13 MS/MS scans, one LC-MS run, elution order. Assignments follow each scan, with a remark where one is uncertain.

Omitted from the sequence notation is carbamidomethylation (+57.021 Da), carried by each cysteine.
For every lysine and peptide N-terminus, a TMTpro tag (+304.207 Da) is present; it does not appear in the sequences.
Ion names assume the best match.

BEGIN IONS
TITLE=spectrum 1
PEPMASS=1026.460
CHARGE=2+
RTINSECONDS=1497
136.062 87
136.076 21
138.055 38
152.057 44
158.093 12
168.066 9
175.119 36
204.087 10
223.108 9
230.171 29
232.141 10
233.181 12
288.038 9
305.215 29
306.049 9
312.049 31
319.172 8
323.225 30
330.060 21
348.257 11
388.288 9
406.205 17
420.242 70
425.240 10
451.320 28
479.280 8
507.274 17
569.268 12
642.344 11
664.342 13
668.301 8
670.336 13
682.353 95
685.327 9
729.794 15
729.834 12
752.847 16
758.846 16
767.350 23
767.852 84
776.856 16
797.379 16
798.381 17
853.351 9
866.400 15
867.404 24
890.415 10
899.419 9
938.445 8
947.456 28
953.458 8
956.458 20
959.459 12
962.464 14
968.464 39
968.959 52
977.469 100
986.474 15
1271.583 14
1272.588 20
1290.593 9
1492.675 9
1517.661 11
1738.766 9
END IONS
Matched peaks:
* 175.12 = y1
* 232.14 = y2
* 319.17 = y3
* 406.21 = y4
* 569.27 = y5
* 682.35 = y6
* 797.38 = y7
* 420.24 = b1
* 507.27 = b2
* 670.34 = b3
* 158.09 = y1-17
* 664.34 = y6-18
* 866.40 = y8-98
* 767.35 = y14-98^2+
* 1271.58 = b9-98
* 479.28 = a2
* 642.34 = a3
* 136.08 = immonium Y
* 305.22 = intact tag
* 767.85 = y14-98^2+ iso1
* 798.38 = y7 iso1
* 867.40 = y8-98 iso1
* 1272.59 = b9-98 iso1
ID: DSYSSSRS[Phospho]DLYSSGR as its M+1 isotope
Probability: 85%

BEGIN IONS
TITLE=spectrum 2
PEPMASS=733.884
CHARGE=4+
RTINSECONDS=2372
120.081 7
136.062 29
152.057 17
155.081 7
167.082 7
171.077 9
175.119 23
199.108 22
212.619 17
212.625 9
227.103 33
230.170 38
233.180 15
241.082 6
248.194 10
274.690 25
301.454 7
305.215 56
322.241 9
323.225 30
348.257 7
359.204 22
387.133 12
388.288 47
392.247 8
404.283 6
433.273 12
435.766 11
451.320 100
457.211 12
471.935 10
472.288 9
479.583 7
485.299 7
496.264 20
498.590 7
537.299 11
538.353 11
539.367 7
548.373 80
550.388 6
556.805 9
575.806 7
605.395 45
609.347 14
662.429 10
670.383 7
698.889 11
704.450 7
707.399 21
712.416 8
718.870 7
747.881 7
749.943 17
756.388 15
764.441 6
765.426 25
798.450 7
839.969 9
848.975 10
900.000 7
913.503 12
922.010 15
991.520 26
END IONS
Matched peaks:
* 451.32 = y1
* 548.37 = y2
* 274.69 = y2^2+
* 605.40 = y3
* 765.43 = y4
* 991.52 = y6
* 496.26 = y6^2+
* 392.25 = b1
* 704.45 = b3
* 756.39 = b11^2+
* 435.77 = b5-98^2+
* 485.30 = b6-98^2+
* 575.81 = b7-18^2+
* 718.87 = b10-18^2+
* 707.40 = b11-98^2+
* 747.88 = b11-17^2+
* 922.01 = b15-98^2+
* 387.13 = int PEC
* 305.22 = intact tag
ID: SRRPS[Phospho]VTQGTGLSTQPECGPK as its M+1 isotope
Probability: 90%

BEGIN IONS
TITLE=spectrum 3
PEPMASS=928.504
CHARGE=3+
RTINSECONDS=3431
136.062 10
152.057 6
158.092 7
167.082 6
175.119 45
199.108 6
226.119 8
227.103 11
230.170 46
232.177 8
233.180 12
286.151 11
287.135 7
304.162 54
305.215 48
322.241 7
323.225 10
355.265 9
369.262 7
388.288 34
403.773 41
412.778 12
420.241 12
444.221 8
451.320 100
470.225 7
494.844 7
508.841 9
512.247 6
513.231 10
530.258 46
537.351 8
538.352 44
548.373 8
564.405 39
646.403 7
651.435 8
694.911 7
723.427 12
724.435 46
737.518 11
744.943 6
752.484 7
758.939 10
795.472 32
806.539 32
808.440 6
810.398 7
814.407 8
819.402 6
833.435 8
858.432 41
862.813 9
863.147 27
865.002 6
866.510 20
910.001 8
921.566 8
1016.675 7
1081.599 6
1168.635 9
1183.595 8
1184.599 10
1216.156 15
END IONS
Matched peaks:
* 451.32 = y1
* 564.41 = y2
* 724.44 = y3
* 795.47 = y4
* 866.51 = y5
* 1081.60 = y7
* 1168.64 = y8
* 737.52 = b1
* 369.26 = b1^2+
* 806.54 = b2-98
* 403.77 = b2-98^2+
* 1016.68 = b4-98
* 508.84 = b4-98^2+
* 537.35 = b5-98^2+
* 694.91 = b10-98^2+
* 723.43 = b11-98^2+
* 758.94 = b12-98^2+
* 910.00 = b15-98^2+
* 287.14 = int SQA
* 305.22 = intact tag
ID: KS[Phospho]PLGGGGGSGASSQAACLK as its M+1 isotope
Probability: 90%

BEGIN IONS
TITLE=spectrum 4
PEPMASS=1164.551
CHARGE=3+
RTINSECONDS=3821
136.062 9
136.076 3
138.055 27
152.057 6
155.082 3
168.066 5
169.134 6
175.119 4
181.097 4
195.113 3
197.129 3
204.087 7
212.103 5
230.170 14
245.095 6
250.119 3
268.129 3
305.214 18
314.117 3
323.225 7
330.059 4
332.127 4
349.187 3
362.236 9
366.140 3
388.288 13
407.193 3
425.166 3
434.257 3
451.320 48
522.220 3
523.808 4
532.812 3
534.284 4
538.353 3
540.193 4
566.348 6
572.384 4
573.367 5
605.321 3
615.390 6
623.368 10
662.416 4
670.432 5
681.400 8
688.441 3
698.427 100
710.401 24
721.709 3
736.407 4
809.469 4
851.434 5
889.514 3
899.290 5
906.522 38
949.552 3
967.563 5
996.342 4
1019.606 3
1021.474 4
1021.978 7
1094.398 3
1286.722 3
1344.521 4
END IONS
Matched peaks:
* 451.32 = y1
* 566.35 = y2
* 623.37 = y3
* 710.40 = y4
* 809.47 = y5
* 906.52 = y6
* 1019.61 = y7
* 362.24 = b1
* 615.39 = b3
* 967.56 = b7
* 532.81 = b8^2+
* 698.43 = b4-18
* 949.55 = b7-18
* 523.81 = b8-18^2+
* 1021.47 = b17-18^2+
* 155.08 = int PG
* 169.13 = int PV-28
* 195.11 = int PP
* 197.13 = int PV
* 245.10 = int PM[Oxidation]
* 349.19 = int PPGP
* 407.19 = int PPPD
* 425.17 = int PPDD
* 522.22 = int PPPDD
* 540.19 = int PPDDD
* 305.21 = intact tag
* 1021.98 = b17-18^2+ iso1
ID: GPRTPPGPPPPDDDEDDPM[Oxidation]S[Phospho]LPVSGDK as its M+2 isotope
Probability: 50%
Runners-up: GPRT[Phospho]PPGPPPPDDDEDDPM[Oxidation]SLPVSGDK as its M+2 isotope (30%)
The site of the modification is ambiguous.

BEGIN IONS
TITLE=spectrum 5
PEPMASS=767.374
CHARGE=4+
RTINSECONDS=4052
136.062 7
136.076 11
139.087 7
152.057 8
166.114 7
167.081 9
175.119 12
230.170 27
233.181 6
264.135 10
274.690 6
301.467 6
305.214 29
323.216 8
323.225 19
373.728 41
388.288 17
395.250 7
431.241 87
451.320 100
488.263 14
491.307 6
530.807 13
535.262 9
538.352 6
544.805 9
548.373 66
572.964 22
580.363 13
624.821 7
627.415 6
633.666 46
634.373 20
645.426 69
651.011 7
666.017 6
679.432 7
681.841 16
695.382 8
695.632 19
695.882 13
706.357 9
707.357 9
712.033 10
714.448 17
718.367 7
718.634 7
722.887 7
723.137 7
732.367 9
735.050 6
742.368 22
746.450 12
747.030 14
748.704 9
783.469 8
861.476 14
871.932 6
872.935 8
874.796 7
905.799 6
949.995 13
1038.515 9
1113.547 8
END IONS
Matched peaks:
* 451.32 = y1
* 548.37 = y2
* 274.69 = y2^2+
* 645.43 = y3
* 323.22 = y3^2+
* 535.26 = y6^2+
* 746.45 = b4
* 373.73 = b4^2+
* 861.48 = b5
* 431.24 = b5^2+
* 488.26 = b6^2+
* 544.81 = b7^2+
* 624.82 = b8^2+
* 681.84 = b9^2+
* 732.37 = b10^2+
* 572.96 = b12^3+
* 627.42 = y3-18
* 714.45 = y4-98
* 950.00 = b14-98^2+
* 1038.52 = b15-18^2+
* 305.21 = intact tag
ID: RLGDDNLCNTPRLS[Phospho]PCS[Phospho]PPK as its M+1 isotope
Probability: 95%

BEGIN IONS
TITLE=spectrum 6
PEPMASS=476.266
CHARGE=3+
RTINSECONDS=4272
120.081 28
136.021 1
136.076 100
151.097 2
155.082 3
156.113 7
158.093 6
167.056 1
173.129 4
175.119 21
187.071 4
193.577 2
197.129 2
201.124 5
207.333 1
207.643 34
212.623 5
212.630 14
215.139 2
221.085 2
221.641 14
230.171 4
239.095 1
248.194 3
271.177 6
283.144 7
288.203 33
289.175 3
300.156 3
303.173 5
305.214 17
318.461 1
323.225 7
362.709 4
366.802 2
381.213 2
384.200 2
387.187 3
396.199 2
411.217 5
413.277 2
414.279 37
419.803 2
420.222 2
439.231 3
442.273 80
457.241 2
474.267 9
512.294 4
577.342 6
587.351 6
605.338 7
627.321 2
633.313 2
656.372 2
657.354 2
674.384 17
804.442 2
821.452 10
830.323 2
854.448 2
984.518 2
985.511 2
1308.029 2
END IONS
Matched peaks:
* 175.12 = y1
* 288.20 = y2
* 474.27 = y4
* 587.35 = y5
* 674.38 = y6
* 821.45 = y7
* 984.52 = y8
* 442.27 = b1
* 221.64 = b1^2+
* 605.34 = b2
* 303.17 = b2^2+
* 420.22 = b4^2+
* 158.09 = y1-17
* 271.18 = y2-17
* 457.24 = y4-17
* 656.37 = y6-18
* 657.35 = y6-17
* 411.22 = b4-18^2+
* 414.28 = a1
* 577.34 = a2
* 173.13 = int SL-28
* 187.07 = int GE
* 201.12 = int SL
* 300.16 = int LGE
* 387.19 = int SLGE
* 120.08 = immonium F
* 136.08 = immonium Y
* 305.21 = intact tag
ID: HYFSLGEIR as its M+1 isotope
Probability: 99%

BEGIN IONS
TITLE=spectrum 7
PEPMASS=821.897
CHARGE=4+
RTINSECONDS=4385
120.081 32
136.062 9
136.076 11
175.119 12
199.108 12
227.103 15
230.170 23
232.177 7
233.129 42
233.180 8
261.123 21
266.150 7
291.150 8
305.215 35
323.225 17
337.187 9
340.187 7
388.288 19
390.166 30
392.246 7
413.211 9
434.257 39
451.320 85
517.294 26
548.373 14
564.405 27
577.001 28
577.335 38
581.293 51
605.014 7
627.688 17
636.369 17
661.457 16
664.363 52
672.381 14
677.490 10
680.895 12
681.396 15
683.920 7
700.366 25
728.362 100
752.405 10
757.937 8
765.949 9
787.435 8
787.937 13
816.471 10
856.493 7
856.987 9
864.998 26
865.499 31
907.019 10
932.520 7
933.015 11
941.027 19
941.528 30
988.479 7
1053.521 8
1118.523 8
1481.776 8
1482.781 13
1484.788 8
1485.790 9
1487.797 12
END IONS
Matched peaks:
* 451.32 = y1
* 564.41 = y2
* 661.46 = y3
* 434.26 = b1
* 581.29 = b2
* 728.36 = b3
* 988.48 = b5
* 680.90 = y9-98^2+
* 765.95 = y11-98^2+
* 816.47 = y12-98^2+
* 865.00 = y13-98^2+
* 517.29 = b2-64
* 664.36 = b3-64
* 1053.52 = b6-64
* 700.37 = a3
* 390.17 = int PYE
* 120.08 = immonium F
* 136.08 = immonium Y
* 305.22 = intact tag
* 681.40 = y9-98^2+ iso1
* 865.50 = y13-98^2+ iso1
ID: EM[Oxidation]FPYEAST[Phospho]PTGIS[Phospho]ASCRRPIK as its M+2 isotope
Probability: 45%
Runners-up: EM[Oxidation]FPYEAST[Phospho]PTGISAS[Phospho]CRRPIK as its M+2 isotope (20%); EM[Oxidation]FPYEAS[Phospho]TPTGIS[Phospho]ASCRRPIK as its M+2 isotope (15%); EM[Oxidation]FPYEAS[Phospho]TPTGISAS[Phospho]CRRPIK as its M+2 isotope (5%)
The site of the modification is ambiguous.

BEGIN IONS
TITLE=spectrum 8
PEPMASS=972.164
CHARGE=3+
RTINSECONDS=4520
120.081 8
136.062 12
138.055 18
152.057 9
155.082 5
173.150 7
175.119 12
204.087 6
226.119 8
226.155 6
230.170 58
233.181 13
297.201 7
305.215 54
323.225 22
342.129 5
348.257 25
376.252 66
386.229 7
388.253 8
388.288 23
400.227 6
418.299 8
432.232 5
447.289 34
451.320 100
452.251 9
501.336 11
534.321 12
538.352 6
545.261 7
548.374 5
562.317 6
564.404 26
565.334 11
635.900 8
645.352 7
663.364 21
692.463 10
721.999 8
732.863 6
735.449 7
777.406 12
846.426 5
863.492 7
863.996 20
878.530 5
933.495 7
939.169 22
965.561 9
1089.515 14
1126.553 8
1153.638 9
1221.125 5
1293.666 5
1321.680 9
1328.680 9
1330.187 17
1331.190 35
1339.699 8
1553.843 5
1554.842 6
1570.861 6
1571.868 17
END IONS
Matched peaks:
* 451.32 = y1
* 564.40 = y2
* 692.46 = y3
* 878.53 = y5
* 965.56 = y6
* 1153.64 = y8
* 863.49 = y13^2+
* 376.25 = b1
* 447.29 = b2
* 534.32 = b3
* 663.36 = b4
* 777.41 = b5
* 645.35 = b4-18
* 846.43 = b6-98
* 1089.52 = b8-98
* 348.26 = a1
* 120.08 = immonium F
* 305.22 = intact tag
* 864.00 = y13^2+ iso1
ID: AASENS[Phospho]QDAFRVVSTSGEQLK as its M+2 isotope
Probability: 99%

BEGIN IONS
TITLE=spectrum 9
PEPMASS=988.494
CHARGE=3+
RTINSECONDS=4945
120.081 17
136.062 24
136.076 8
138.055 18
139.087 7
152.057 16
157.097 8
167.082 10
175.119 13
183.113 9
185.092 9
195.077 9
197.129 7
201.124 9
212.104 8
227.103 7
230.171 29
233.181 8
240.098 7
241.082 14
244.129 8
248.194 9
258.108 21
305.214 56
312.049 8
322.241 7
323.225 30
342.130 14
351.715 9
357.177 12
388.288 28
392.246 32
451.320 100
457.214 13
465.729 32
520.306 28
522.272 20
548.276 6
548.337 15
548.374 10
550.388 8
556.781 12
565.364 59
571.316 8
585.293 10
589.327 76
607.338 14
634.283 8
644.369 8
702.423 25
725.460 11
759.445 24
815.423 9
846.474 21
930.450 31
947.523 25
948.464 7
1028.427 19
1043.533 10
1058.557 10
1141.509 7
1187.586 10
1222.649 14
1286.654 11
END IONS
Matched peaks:
* 451.32 = y1
* 565.36 = y2
* 702.42 = y3
* 351.72 = y3^2+
* 759.45 = y4
* 846.47 = y5
* 947.52 = y6
* 1222.65 = y8
* 392.25 = b1
* 520.31 = b2
* 1028.43 = b6
* 1141.51 = b7
* 548.34 = y2-17
* 1058.56 = y7-17
* 589.33 = b3-98
* 815.42 = b5-98
* 930.45 = b6-98
* 1043.53 = b7-98
* 1187.59 = b9-98
* 1286.65 = b10-98
* 157.10 = int GV
* 183.11 = int LS-18
* 201.12 = int LS
* 227.10 = int PE
* 240.10 = int QE-18
* 244.13 = int SGV
* 258.11 = int QE
* 342.13 = int PED
* 357.18 = int VQE
* 120.08 = immonium F
* 305.21 = intact tag
ID: SQS[Phospho]PEDLSGVQEVFQTSGHNK as its M+1 isotope
Probability: 99%

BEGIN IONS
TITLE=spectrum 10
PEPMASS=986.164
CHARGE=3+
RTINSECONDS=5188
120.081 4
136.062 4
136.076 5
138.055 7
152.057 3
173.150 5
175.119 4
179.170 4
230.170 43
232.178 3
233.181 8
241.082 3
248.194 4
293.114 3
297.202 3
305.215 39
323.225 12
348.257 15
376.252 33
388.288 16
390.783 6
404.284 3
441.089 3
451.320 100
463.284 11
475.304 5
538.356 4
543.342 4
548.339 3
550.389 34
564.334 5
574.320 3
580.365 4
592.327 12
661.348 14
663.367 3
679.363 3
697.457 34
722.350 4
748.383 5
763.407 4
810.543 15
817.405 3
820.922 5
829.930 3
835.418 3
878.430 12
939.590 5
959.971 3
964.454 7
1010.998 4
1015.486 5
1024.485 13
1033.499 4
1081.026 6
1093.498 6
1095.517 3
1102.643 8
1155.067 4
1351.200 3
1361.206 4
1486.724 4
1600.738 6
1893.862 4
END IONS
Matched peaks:
* 451.32 = y1
* 550.39 = y2
* 697.46 = y3
* 810.54 = y4
* 939.59 = y5
* 1102.64 = y6
* 376.25 = b1
* 463.28 = b2
* 592.33 = b3
* 679.36 = b4
* 574.32 = b3-18
* 661.35 = b4-18
* 748.38 = b5-98
* 835.42 = b6-98
* 964.45 = b7-98
* 1093.50 = b8-98
* 763.41 = b9-98^2+
* 820.92 = b10-98^2+
* 878.43 = b11-98^2+
* 959.97 = b12-98^2+
* 1024.49 = b13-98^2+
* 1081.03 = b14-98^2+
* 348.26 = a1
* 564.33 = a3
* 293.11 = int YE
* 548.34 = int KD
* 663.37 = int KDD
* 120.08 = immonium F
* 136.08 = immonium Y
* 305.22 = intact tag
ID: ASESS[Phospho]SEEKDDYEIFVK as its M+1 isotope
Probability: 60%
Runners-up: ASESSS[Phospho]EEKDDYEIFVK as its M+1 isotope (25%); ASES[Phospho]SSEEKDDYEIFVK as its M+1 isotope (15%)
The site of the modification is ambiguous.

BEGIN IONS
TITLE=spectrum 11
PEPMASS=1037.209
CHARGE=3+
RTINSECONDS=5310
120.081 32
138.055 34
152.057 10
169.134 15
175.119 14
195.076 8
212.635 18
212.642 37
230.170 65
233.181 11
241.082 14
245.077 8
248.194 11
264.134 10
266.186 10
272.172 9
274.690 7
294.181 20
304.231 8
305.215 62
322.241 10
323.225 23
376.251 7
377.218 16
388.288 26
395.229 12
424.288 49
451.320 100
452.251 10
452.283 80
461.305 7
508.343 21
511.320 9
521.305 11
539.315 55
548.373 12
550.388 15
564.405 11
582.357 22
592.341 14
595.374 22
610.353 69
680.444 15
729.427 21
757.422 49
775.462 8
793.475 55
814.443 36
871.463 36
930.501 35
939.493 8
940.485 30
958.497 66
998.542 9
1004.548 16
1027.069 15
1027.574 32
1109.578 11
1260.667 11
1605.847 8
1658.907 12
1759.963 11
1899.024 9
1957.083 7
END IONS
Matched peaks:
* 451.32 = y1
* 508.34 = y2
* 595.37 = y3
* 793.48 = y5
* 452.28 = b1
* 539.32 = b2
* 610.35 = b3
* 757.42 = b4
* 814.44 = b5
* 871.46 = b6
* 958.50 = b7
* 775.46 = y5-18
* 1658.91 = y15-98
* 1759.96 = y16-98
* 1027.07 = y19-98^2+
* 521.31 = b2-18
* 592.34 = b3-18
* 940.49 = b7-18
* 1109.58 = b21-98^2+
* 424.29 = a1
* 511.32 = a2
* 582.36 = a3
* 729.43 = a4
* 930.50 = a7
* 294.18 = int PPV
* 395.23 = int PPVT
* 452.25 = int PPVTG
* 120.08 = immonium F
* 305.22 = intact tag
* 1027.57 = y19-98^2+ iso1
ID: FSAFGGSPPVTGPGSAS[Phospho]ALRSPTSGK as its M+1 isotope
Probability: 35%
Runners-up: FSAFGGSPPVTGPGS[Phospho]ASALRSPTSGK as its M+1 isotope (30%); FSAFGGSPPVTGPGSASALRS[Phospho]PTSGK as its M+1 isotope (25%); FSAFGGSPPVT[Phospho]GPGSASALRSPTSGK as its M+1 isotope (10%)
The site of the modification is ambiguous.

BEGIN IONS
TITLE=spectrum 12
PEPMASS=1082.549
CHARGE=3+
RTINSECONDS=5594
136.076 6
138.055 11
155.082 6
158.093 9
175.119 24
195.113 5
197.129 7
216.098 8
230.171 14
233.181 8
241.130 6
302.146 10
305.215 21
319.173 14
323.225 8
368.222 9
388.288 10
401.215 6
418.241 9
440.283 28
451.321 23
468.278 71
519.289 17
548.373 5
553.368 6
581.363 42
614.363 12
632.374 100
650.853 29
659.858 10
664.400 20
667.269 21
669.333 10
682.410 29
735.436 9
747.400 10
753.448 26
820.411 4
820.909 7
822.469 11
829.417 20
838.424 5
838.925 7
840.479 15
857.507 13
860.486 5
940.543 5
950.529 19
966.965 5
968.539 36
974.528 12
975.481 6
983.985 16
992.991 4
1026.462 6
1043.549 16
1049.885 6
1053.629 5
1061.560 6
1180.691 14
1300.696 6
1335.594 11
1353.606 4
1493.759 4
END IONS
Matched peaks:
* 175.12 = y1
* 319.17 = y3
* 418.24 = y4
* 519.29 = y5
* 632.37 = y6
* 747.40 = y7
* 860.49 = y8
* 974.53 = y9
* 1061.56 = y10
* 468.28 = b1
* 581.36 = b2
* 682.41 = b3
* 753.45 = b4
* 840.48 = b5
* 968.54 = b6
* 1180.69 = b8
* 158.09 = y1-17
* 302.15 = y3-17
* 401.22 = y4-17
* 614.36 = y6-18
* 1043.55 = y10-18
* 1300.70 = y12-98
* 650.85 = y12-98^2+
* 829.42 = y15-98^2+
* 983.99 = y18-98^2+
* 664.40 = b3-18
* 735.44 = b4-18
* 822.47 = b5-18
* 950.53 = b6-18
* 440.28 = a1
* 553.37 = a2
* 940.54 = a6
* 195.11 = int PP
* 197.13 = int VP
* 216.10 = int SQ
* 667.27 = int PPDNQD
* 136.08 = immonium Y
* 305.22 = intact tag
ID: YLTASQLVPPDNQDT[Phospho]RSNLDITVGSR as its M+1 isotope
Probability: 60%
Runners-up: YLTASQLVPPDNQDTRS[Phospho]NLDITVGSR as its M+1 isotope (40%)
The site of the modification is ambiguous.

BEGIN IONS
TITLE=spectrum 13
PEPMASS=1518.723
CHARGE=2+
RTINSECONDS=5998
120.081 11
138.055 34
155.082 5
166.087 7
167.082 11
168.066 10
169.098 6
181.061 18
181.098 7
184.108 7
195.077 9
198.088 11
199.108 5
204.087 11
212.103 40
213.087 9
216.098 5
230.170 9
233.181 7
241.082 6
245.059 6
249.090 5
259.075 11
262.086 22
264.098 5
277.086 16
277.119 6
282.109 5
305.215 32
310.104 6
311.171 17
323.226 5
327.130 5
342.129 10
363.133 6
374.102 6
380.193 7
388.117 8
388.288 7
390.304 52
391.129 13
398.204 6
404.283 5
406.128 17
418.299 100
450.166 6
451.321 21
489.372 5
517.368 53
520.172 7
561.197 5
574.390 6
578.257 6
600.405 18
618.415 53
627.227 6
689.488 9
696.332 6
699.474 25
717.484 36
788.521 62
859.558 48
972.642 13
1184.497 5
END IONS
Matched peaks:
* 166.09 = y1
* 418.30 = b1
* 517.37 = b2
* 618.42 = b3
* 717.48 = b4
* 788.52 = b5
* 859.56 = b6
* 972.64 = b7
* 277.12 = y2-18
* 600.41 = b3-18
* 699.47 = b4-18
* 390.30 = a1
* 489.37 = a2
* 689.49 = a4
* 169.10 = int PA
* 184.11 = int NP-28
* 198.09 = int SQ-18
* 212.10 = int NP
* 216.10 = int SQ
* 249.09 = int M[Oxidation]E-28
* 259.08 = int M[Oxidation]E-18
* 262.09 = int NM[Oxidation]
* 277.09 = int M[Oxidation]E
* 311.17 = int PNV
* 363.13 = int TNM[Oxidation]
* 388.12 = int M[Oxidation]EE-18
* 391.13 = int NM[Oxidation]E
* 398.20 = int PNVS
* 406.13 = int M[Oxidation]EE
* 450.17 = int STNM[Oxidation]
* 520.17 = int NM[Oxidation]EE
* 120.08 = immonium F
* 305.22 = intact tag
ID: IVTVAAISQDSNPAT[Phospho]PNVSTNM[Oxidation]EEF as its M+1 isotope
Probability: 60%
Runners-up: IVTVAAISQDS[Phospho]NPATPNVSTNM[Oxidation]EEF as its M+1 isotope (5%); IVTVAAISQDSNPATPNVS[Phospho]TNM[Oxidation]EEF as its M+1 isotope (5%)
The site of the modification is ambiguous.

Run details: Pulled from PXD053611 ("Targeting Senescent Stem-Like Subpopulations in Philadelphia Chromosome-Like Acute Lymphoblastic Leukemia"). The sample was obtained from Mus musculus. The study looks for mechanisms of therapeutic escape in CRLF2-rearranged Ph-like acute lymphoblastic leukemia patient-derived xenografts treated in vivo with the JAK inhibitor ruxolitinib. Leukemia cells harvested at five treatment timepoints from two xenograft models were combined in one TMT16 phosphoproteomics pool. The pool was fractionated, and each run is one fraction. Cells were lysed, digested, desalted and labelled with TMT16, then pooled. The pool was separated by high-pH HPLC into 40 fractions concatenated to 20. Phosphopeptides were enriched with TiO2 and analysed on a Q Exactive HF. Sample conditions: run type: fraction series; material: leukemia cells from xenograft; health: CRLF2-rearranged Ph-like B-cell acute lymphoblastic leukemia; treatment: ruxolitinib in vivo; extract: TiO2 phosphopeptide enrichment; mixed channels: ruxolitinib 0, 3, 7, 28, 56 days in two xenograft models; fraction: 11. The protease here was trypsin. Data were collected with HCD fragmentation on Q Exactive HF.